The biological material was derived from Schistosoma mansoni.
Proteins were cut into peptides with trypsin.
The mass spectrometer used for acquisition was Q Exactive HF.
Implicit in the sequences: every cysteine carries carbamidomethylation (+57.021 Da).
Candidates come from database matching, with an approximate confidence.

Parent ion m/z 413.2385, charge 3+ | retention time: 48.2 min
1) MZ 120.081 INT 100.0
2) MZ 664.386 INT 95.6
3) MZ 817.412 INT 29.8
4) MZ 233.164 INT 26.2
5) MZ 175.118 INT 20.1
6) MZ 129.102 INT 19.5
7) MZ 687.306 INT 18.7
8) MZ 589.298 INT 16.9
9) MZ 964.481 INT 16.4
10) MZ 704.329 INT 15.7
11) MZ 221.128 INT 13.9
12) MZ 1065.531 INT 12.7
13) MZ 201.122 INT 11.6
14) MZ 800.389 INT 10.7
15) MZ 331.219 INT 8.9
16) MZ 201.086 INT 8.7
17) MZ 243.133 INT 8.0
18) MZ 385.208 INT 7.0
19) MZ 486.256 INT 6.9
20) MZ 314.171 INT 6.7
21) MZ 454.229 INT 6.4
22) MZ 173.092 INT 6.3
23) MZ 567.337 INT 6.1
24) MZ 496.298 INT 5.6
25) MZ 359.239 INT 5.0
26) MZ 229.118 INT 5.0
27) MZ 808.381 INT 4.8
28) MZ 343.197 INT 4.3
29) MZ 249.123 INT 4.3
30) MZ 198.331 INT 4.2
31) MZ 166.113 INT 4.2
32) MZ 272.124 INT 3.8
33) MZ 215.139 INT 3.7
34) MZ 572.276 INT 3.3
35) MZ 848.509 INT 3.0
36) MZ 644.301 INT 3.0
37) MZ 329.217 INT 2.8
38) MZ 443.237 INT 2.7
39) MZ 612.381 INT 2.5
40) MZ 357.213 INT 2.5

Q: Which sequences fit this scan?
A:
1. FLEAIPAHIAR (almost certain, 99%)

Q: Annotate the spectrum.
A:
immonium F 120.081
int. EA-28 173.092
y1 175.118
int. EA 201.086
int. LE-28 215.139
a2 233.164
int. LE 243.133
int. LEA 314.171
y3 359.239
y4 496.298
y5 567.337
y6 664.386
y8 848.509
Apparently also in the isolation window: VKDLETFLDEERR, charge 4, m/z 413.22; its peaks: y2 331.219, b3 343.197, y5 704.329, y6 817.412, y7 964.481, y8 1065.531